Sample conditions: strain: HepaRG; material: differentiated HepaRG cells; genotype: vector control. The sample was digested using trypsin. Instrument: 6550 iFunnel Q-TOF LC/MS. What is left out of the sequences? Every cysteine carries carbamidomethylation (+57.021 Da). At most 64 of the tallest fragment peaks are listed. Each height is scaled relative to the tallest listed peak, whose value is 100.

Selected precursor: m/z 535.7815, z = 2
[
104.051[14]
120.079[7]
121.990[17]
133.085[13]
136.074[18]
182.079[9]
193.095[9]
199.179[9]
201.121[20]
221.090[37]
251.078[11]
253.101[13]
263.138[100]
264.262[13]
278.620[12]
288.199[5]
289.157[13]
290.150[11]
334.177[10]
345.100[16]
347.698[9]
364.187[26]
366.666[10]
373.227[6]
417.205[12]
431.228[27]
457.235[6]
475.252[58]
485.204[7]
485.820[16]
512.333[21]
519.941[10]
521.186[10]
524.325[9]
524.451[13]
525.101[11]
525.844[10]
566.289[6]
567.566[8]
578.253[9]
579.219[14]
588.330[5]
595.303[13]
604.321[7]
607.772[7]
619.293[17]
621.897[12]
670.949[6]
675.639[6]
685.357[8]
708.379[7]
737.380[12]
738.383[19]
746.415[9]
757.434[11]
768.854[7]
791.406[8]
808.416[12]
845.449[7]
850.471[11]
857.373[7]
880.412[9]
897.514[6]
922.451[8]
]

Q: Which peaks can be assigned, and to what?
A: y2 +PF 263.138 | y3 +T 364.187 | y6 +PIY 737.380 | y7 +I 850.471 | b2 +GY 221.090 | b3 +I 334.177 | b4 +P 431.228 | b7 +IYT 808.416 | a2 193.095 | int. PIYT 475.252 | imm F 120.079 | imm Y 136.074

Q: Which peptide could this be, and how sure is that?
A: {"GYIPIYTPF": "fairly high, 95%"}